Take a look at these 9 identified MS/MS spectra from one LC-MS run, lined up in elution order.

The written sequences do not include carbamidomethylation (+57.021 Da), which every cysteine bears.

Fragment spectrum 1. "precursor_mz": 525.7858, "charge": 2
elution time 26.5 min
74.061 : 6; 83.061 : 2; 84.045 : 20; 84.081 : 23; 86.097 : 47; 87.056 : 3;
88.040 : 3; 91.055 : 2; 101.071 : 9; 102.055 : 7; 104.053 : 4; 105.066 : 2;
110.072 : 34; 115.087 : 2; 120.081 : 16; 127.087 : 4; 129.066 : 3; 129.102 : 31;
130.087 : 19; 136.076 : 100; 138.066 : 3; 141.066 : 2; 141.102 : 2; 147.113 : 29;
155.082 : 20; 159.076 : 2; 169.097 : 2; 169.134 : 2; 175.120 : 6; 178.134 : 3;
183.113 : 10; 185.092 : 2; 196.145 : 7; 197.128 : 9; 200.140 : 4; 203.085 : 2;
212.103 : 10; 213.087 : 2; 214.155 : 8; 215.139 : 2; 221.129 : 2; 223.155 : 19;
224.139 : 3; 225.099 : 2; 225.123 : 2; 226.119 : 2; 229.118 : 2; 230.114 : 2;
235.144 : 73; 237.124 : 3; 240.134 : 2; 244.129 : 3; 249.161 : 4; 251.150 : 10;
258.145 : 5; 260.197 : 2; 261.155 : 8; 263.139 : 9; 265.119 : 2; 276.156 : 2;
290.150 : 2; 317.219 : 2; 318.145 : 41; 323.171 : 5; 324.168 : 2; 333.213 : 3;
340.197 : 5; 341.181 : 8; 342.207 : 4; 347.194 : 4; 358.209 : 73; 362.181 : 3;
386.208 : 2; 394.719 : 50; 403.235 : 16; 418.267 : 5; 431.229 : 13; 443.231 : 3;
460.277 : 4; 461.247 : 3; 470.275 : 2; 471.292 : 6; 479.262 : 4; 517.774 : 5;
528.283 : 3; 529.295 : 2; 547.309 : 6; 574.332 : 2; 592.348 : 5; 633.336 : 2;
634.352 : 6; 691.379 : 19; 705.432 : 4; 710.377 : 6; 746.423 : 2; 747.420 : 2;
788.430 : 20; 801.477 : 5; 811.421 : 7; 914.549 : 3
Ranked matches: {"YVPGYIPNK": "99%"}
Calculated mass: 1049.5546 Da
Fragment assignments: y1+ at 147.113 | y2+ at 261.155 | y3+ at 358.209 | y4+ at 471.292 | y5+ at 634.352 | y6+ at 691.379 | y7+ at 788.430 | y7++ at 394.719 | b2+ at 263.139 | y1-H2O+ at 129.102 | y1-NH3+ at 130.087 | y2-NH3+ at 244.129 | y3-H2O+ at 340.197 | y3-NH3+ at 341.181 | y7-NH3++ at 386.208 | a2+ at 235.144 | int. PG-CO at 127.087 | int. PG at 155.082 | int. VP-CO at 169.134 | int. VP at 197.128 | int. PN at 212.103 | int. PGY at 318.145 | int. PGYI at 431.229 | int. PGYIP at 528.283 | immonium K-NH3 at 84.081 | immonium L/I at 86.097 | immonium N at 87.056 | immonium Y at 136.076

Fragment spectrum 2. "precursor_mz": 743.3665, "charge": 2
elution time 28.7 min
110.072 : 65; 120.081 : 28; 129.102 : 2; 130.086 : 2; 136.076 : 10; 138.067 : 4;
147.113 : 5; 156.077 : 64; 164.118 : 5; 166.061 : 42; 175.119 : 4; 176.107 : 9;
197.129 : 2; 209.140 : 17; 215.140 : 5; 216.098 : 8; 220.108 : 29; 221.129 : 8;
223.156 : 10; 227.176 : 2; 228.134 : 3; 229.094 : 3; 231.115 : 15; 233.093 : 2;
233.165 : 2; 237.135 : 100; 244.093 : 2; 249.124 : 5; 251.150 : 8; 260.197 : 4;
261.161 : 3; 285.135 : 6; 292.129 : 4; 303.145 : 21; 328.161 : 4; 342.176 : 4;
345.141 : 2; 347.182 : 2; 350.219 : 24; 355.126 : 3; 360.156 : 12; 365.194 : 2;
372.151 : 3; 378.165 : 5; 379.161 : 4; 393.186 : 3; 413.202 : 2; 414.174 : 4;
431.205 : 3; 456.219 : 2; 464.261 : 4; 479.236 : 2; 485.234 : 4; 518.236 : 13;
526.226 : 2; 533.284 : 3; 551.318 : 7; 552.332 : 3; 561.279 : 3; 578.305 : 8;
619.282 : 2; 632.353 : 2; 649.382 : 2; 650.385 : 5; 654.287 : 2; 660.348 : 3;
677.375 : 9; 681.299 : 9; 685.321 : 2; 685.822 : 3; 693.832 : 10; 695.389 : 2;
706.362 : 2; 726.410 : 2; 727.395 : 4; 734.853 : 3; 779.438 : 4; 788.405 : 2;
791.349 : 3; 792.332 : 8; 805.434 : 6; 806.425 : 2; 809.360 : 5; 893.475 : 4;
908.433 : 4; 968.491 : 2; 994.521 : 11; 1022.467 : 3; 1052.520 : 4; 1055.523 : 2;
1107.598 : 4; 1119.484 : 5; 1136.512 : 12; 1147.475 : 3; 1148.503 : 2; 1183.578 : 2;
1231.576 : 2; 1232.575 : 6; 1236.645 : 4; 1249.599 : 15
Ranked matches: {"VHINNVQYSQFH": "99%"}
Calculated mass: 1484.7161 Da
Fragment assignments: y1+ at 156.077 | y2+ at 303.145 | y3+ at 431.205 | y4+ at 518.236 | y5+ at 681.299 | y6+ at 809.360 | y7+ at 908.433 | y8+ at 1022.467 | y9+ at 1136.512 | y10+ at 1249.599 | y11++ at 693.832 | b2+ at 237.135 | b3+ at 350.219 | b4+ at 464.261 | b5+ at 578.305 | b6+ at 677.375 | b7+ at 805.434 | b8+ at 968.491 | b9+ at 1055.523 | b10+ at 1183.578 | y1-H2O+ at 138.067 | y2-H2O+ at 285.135 | y3-NH3+ at 414.174 | y6-H2O+ at 791.349 | y6-NH3+ at 792.332 | y9-NH3+ at 1119.484 | y10-H2O+ at 1231.576 | y10-NH3+ at 1232.575 | y11-NH3++ at 685.321 | b5-NH3+ at 561.279 | b6-NH3+ at 660.348 | b7-NH3+ at 788.405 | a2+ at 209.140 | a6+ at 649.382 | prec-NH3++ at 734.853 | int. SQ at 216.098 | int. HI-CO at 223.156 | int. IN at 228.134 | int. NN at 229.094 | int. HI at 251.150 | int. QY at 292.129 | int. NNV at 328.161 | int. INN at 342.176 | int. HIN at 365.194 | int. QYS at 379.161 | int. NNVQ at 456.219 | int. HINN at 479.236 | int. YSQF at 526.226 | immonium H at 110.072 | immonium F at 120.081 | immonium Y at 136.076 | y11-NH3++ 13C at 685.822
Probably mixed in: FTEITNEVSGFIK [z=2] - y1+ at 147.113 | b2+ at 249.124 | y2+ at 260.197 | b3+ at 378.165 | y5+ at 551.318 | y6+ at 650.385 | y8+ at 893.475 | y9+ at 994.521 | y10+ at 1107.598 | y11+ at 1236.645

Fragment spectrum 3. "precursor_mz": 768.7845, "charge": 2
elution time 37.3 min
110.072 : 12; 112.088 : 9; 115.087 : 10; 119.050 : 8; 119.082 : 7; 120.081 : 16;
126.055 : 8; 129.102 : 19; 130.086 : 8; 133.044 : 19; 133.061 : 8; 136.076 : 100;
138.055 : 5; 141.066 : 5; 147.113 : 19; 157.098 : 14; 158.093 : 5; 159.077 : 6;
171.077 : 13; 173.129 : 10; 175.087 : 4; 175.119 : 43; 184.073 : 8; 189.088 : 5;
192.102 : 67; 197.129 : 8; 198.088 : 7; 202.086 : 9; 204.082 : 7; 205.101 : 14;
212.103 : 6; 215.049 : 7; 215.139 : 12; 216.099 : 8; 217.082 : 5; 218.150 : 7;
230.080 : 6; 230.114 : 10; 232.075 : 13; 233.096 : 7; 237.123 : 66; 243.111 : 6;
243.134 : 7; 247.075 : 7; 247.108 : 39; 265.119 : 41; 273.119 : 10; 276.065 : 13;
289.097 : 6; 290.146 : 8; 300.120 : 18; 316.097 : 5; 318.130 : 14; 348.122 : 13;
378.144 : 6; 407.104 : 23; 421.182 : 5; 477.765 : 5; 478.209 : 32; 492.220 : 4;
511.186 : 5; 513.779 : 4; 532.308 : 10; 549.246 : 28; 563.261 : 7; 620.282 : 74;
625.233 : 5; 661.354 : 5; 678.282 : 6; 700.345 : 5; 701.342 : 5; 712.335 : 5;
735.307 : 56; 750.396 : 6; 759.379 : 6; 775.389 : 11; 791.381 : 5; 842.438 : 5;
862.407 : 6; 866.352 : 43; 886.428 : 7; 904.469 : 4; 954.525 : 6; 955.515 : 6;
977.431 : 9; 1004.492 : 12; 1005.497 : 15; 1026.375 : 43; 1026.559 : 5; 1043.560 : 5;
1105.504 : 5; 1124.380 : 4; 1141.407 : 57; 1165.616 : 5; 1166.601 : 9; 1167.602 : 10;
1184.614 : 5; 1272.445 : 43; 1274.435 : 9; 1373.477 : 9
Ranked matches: {"YTMDCMDAAGMDR": "99%"}
Calculated mass: 1535.5513 Da
Fragment assignments: y1+ at 175.119 | y2+ at 290.146 | y3+ at 421.182 | y4+ at 478.209 | y5+ at 549.246 | y6+ at 620.282 | y7+ at 735.307 | y8+ at 866.352 | y9+ at 1026.375 | y10+ at 1141.407 | y11+ at 1272.445 | b2+ at 265.119 | b4+ at 511.186 | y1-NH3+ at 158.093 | y2-NH3+ at 273.119 | y10-NH3+ at 1124.380 | b2-H2O+ at 247.108 | b3-H2O+ at 378.144 | a2+ at 237.123 | int. TM-CO at 205.101 | int. TM at 233.096 | int. MD at 247.075 | int. DC at 276.065 | int. TMD at 348.122 | int. MDC at 407.104 | immonium R-NH3 at 112.088 | immonium C(cam) at 133.044 | immonium Y at 136.076
Probably mixed in: ACGVTRPVIAASITQNEGSQLK [z=3] - y1+ at 147.113 | b2+ at 232.075 | b3+ at 289.097 | y5+ at 532.308 | y6+ at 661.354 | b9+ at 954.525

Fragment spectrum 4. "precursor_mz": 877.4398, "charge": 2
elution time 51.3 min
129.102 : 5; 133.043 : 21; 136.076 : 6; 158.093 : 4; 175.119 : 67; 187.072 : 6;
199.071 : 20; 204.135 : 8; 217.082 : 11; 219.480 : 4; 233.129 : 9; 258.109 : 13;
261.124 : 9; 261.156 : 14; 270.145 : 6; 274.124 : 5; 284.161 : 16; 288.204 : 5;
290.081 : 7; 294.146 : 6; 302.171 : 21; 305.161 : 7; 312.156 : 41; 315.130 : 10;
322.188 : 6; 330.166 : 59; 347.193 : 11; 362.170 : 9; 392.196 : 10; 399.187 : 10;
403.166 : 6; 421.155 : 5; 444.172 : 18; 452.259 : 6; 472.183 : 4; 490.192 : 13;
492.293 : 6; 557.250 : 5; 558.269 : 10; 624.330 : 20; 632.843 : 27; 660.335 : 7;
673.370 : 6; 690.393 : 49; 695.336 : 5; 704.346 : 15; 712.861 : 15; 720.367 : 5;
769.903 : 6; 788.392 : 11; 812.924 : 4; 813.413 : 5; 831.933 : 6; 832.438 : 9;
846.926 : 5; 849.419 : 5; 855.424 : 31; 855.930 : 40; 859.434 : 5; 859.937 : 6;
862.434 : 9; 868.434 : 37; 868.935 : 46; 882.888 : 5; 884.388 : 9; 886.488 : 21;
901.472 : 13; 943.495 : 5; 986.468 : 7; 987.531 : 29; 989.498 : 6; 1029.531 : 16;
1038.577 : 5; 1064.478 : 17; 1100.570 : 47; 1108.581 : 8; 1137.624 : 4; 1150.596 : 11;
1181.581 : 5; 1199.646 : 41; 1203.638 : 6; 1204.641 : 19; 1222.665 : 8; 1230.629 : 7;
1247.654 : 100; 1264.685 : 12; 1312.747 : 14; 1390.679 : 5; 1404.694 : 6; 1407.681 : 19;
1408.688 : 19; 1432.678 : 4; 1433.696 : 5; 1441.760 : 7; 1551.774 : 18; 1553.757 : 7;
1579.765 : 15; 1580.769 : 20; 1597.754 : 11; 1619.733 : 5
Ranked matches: {"[Acetyl]-SSLCPYTGRPTGLFR": "99%"}
Calculated mass: 1752.8617 Da
Fragment assignments: y1+ at 175.119 | y2+ at 322.188 | y4+ at 492.293 | y6+ at 690.393 | y8++ at 452.259 | y11+ at 1264.685 | y11++ at 632.843 | y12++ at 712.861 | y14++ at 812.924 | b2+ at 217.082 | b3+ at 330.166 | b4+ at 490.192 | b9+ at 1064.478 | b13+ at 1432.678 | b14+ at 1579.765 | y1-NH3+ at 158.093 | y2-NH3+ at 305.161 | y6-NH3+ at 673.370 | y8-NH3+ at 886.488 | y9-NH3+ at 987.531 | y10-NH3+ at 1150.596 | y11-NH3+ at 1247.654 | y11-NH3++ at 624.330 | y12-NH3+ at 1407.681 | y12-NH3++ at 704.346 | b2-H2O+ at 199.071 | b3-H2O+ at 312.156 | b4-H2O+ at 472.183 | a3+ at 302.171 | a13+ at 1404.694 | a14+ at 1551.774 | prec-H2O++ at 868.434 | prec-NH3++ at 868.935 | int. PY-CO at 233.129 | int. PY at 261.124 | int. LC at 274.124 | int. PYT at 362.170 | int. CPY at 421.155 | immonium C(cam) at 133.043 | immonium Y at 136.076 | y12-NH3+ 13C at 1408.688 | b14+ 13C at 1580.769

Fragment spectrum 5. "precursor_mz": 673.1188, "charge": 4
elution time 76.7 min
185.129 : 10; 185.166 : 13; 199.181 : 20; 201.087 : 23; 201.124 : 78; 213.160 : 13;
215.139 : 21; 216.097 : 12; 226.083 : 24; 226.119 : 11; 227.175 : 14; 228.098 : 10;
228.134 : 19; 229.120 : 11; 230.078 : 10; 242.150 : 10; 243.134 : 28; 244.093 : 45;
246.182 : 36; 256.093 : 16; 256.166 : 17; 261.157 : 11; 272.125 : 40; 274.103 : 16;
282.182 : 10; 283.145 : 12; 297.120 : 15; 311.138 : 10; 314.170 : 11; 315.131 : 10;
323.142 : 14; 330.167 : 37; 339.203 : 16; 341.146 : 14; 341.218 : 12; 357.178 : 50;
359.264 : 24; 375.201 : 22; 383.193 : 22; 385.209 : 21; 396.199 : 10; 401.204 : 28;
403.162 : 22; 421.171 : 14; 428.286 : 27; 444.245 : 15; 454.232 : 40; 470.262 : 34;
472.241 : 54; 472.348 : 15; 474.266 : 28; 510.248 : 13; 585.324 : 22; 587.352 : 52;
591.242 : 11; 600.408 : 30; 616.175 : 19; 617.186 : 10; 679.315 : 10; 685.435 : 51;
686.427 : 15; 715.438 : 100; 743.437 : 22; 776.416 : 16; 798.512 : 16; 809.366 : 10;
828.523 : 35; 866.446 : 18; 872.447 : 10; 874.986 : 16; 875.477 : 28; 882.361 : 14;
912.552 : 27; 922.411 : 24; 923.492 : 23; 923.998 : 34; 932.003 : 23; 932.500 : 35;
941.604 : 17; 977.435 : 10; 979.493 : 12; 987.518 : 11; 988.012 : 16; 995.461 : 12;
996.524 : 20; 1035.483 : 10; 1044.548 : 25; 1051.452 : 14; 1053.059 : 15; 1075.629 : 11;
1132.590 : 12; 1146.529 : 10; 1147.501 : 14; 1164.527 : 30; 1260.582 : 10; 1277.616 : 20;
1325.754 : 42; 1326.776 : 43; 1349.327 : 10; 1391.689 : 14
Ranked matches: {"SLEAAILENTANHPSAELLDQLIVK": "99%"}
Calculated mass: 2688.4334 Da
Fragment assignments: y2+ at 246.182 | y3+ at 359.264 | y4+ at 472.348 | y5+ at 600.408 | y6+ at 715.438 | y7+ at 828.523 | y8+ at 941.604 | y12+ at 1325.754 | y16++ at 874.986 | y17++ at 932.003 | y18++ at 996.524 | y19++ at 1053.059 | b2+ at 201.124 | b3+ at 330.167 | b4+ at 401.204 | b5+ at 472.241 | b6+ at 585.324 | b19++ at 988.012 | y18-H2O++ at 987.518 | y19-NH3++ at 1044.548 | b4-H2O+ at 383.193 | b5-H2O+ at 454.232 | b9-H2O+ at 923.492 | b19-NH3++ at 979.493 | a5+ at 444.245 | int. AAI at 256.166 | int. EAA at 272.125 | int. LEA at 314.170 | int. LEN at 357.178 | int. LEAA at 385.209 | int. ILEN at 470.262 | y17++ 13C at 932.500
Probably mixed in: ENAFEYQIINIGLSPALK [z=3] - b2+ at 244.093 | b3+ at 315.131 | y4+ at 428.286 | b5+ at 591.242 | y8+ at 798.512 | b7+ at 882.361 | y9+ at 912.552

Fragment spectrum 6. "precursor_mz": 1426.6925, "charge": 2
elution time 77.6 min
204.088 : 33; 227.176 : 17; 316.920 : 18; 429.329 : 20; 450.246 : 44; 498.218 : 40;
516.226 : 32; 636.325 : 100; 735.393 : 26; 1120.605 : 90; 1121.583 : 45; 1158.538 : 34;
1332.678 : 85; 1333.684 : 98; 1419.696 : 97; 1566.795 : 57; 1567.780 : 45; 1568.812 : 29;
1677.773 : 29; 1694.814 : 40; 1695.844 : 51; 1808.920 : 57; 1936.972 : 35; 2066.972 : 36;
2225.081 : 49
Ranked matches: {"ISEGEISAEELQFSPDGNTLVWFQR": "90%"}
Calculated mass: 2851.3665 Da
Fragment assignments: y3+ at 450.246 | y4+ at 636.325 | y5+ at 735.393 | y9+ at 1120.605 | y11+ at 1332.678 | y12+ at 1419.696 | y13+ at 1566.795 | y14+ at 1694.814 | y16+ at 1936.972 | b5+ at 516.226 | b11+ at 1158.538 | y14-NH3+ at 1677.773 | b5-H2O+ at 498.218 | y11+ 13C at 1333.684

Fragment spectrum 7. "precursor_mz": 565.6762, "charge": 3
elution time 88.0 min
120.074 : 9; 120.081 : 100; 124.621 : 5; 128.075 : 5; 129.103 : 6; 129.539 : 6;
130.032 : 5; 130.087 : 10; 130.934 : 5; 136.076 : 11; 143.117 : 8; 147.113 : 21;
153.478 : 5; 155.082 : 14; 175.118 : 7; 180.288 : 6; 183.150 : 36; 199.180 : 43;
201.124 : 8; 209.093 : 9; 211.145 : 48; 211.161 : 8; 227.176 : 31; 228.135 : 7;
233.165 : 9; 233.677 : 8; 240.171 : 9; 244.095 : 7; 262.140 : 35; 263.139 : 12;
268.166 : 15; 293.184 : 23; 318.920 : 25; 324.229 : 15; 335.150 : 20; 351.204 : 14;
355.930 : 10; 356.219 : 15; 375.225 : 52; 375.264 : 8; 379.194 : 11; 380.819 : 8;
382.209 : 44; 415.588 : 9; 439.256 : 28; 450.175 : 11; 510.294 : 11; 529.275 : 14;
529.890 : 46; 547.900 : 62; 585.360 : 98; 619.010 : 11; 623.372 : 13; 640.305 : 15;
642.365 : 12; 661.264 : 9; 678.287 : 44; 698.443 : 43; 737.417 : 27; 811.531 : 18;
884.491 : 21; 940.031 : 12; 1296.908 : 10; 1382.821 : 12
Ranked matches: {"ILEPGLNFLLPIIDK": "99%"}
Calculated mass: 1694.0018 Da
Fragment assignments: y1+ at 147.113 | y2+ at 262.140 | y3+ at 375.225 | y5+ at 585.360 | y5++ at 293.184 | y6+ at 698.443 | y7+ at 811.531 | b2+ at 227.176 | b3+ at 356.219 | b5+ at 510.294 | b6+ at 623.372 | b7+ at 737.417 | b8+ at 884.491 | y1-H2O+ at 129.103 | y1-NH3+ at 130.087 | a2+ at 199.180 | int. PG at 155.082 | int. LP-CO at 183.150 | int. LP at 211.145 | int. LN at 228.135 | int. PGL at 268.166 | int. LLP at 324.229 | int. PGLN at 382.209 | int. PIID at 439.256 | int. PGLNF at 529.275 | int. PGLNFL at 642.365 | immonium F at 120.081

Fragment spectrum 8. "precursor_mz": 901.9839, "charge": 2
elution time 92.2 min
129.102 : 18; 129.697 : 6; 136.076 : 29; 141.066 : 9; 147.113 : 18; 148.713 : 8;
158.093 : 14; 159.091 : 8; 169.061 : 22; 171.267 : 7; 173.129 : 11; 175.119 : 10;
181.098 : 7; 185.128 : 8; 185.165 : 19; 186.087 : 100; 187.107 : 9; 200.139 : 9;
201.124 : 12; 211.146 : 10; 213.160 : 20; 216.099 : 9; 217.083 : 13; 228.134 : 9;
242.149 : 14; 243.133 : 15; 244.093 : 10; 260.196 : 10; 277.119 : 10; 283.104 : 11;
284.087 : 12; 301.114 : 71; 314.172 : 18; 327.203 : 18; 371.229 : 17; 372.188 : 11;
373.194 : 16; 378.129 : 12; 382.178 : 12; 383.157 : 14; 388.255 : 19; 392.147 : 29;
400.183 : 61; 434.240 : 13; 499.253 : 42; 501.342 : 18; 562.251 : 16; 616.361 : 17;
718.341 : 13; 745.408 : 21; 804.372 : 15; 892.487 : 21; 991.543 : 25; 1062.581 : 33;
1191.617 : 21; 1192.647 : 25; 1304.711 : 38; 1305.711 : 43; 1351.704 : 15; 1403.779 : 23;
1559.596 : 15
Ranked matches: {"NADVVIEAVFEDLQLK": "99%"}
Calculated mass: 1801.9462 Da
Fragment assignments: y1+ at 147.113 | y2+ at 260.196 | y3+ at 388.255 | y4+ at 501.342 | y5+ at 616.361 | y6+ at 745.408 | y7+ at 892.487 | y8+ at 991.543 | y9+ at 1062.581 | y10+ at 1191.617 | y11+ at 1304.711 | y12+ at 1403.779 | b2+ at 186.087 | b3+ at 301.114 | b4+ at 400.183 | b5+ at 499.253 | y1-H2O+ at 129.102 | y3-NH3+ at 371.229 | b2-NH3+ at 169.061 | b3-H2O+ at 283.104 | b3-NH3+ at 284.087 | b4-H2O+ at 382.178 | b4-NH3+ at 383.157 | a2+ at 158.093 | a4+ at 372.188 | int. VI-CO at 185.165 | int. VI at 213.160 | int. LQ at 242.149 | int. IE at 243.133 | int. FE at 277.119 | int. DVV at 314.172 | int. FED at 392.147 | y11+ 13C at 1305.711

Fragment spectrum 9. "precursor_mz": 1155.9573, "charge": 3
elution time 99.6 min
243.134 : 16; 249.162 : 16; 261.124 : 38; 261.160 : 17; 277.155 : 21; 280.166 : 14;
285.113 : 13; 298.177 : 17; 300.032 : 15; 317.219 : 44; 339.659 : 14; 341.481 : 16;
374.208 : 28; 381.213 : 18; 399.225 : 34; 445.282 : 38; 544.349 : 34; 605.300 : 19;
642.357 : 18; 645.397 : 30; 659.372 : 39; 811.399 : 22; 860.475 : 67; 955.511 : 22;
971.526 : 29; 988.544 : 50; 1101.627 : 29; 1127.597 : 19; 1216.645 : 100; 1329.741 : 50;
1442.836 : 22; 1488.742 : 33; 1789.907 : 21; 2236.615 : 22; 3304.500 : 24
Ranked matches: {"IFPSITPEELSATTPYLYLLDIQSQTVQGLK": "90%"}
Calculated mass: 3464.8331 Da
Fragment assignments: y3+ at 317.219 | y4+ at 445.282 | y5+ at 544.349 | y6+ at 645.397 | y8+ at 860.475 | y9+ at 988.544 | y10+ at 1101.627 | y11+ at 1216.645 | y12+ at 1329.741 | y13+ at 1442.836 | b2+ at 261.160 | b6+ at 659.372 | b10+ at 1127.597 | y9-NH3+ at 971.526 | int. EL at 243.134 | int. YL-CO at 249.162 | int. PY at 261.124 | int. YL at 277.155 | int. PSI-H2O at 280.166 | int. PSI at 298.177 | int. PYL at 374.208 | int. PSIT at 399.225

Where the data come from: Enzyme: trypsin. The spectra were recorded with HCD fragmentation.